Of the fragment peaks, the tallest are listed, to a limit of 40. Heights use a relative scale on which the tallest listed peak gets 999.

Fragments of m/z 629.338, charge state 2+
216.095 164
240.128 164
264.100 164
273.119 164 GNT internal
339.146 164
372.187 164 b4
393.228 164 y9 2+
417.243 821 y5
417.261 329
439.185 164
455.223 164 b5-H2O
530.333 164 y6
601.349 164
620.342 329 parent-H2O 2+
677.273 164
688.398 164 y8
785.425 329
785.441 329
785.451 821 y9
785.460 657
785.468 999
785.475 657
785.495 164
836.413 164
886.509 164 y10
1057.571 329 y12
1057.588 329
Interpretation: LSGNTPSALGAAAK
Conf.: 90%
Not ruled out: none
PTMs: none
Chemical formula: C53H92N16O19
Matched intensity: 40%
Backbone bonds with an ion: 6 of 13
Observed mass: 1256.661 Da

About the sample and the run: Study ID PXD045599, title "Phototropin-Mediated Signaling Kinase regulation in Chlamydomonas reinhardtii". Species sampled: Chlamydomonas reinhardtii. The proteins had been digested by trypsin. The instrument in this experiment was TripleTOF 5600.